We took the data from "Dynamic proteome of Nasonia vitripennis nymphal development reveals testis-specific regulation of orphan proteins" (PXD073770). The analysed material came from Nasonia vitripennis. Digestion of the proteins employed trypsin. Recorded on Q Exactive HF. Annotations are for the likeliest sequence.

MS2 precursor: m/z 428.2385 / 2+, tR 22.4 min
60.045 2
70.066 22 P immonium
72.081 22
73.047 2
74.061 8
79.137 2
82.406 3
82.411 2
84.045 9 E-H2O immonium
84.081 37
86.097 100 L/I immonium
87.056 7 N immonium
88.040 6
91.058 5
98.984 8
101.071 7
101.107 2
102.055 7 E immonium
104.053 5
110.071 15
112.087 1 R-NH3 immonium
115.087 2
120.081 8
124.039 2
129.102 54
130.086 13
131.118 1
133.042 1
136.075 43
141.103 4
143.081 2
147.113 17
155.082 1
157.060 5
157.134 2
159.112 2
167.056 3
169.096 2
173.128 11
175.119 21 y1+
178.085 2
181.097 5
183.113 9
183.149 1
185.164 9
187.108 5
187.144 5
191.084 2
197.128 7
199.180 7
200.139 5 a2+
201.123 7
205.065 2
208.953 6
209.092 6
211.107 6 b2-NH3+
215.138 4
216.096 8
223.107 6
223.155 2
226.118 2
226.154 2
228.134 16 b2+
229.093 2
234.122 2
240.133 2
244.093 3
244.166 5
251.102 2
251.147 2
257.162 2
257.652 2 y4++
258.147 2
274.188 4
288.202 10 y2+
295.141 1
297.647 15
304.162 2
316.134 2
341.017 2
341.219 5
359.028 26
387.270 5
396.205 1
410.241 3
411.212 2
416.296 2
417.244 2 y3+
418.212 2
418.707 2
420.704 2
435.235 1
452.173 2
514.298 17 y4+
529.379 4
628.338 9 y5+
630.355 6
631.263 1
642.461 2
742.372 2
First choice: LNNPEIR (prob. 99%)
Formula: C36H62N12O12
Monoisotopic mass: 854.4610 Da
Precursor mass error: +1.7 ppm
Bonds covered: 5 of 6
Protein: Luciferin 4-monooxygenase (100121299, A0A7M7TDI1)
Residues: 325-331
Taxon: Nasonia vitripennis
Neutral mass: 854.462 Da
Order not shown by the fragments: L1-N2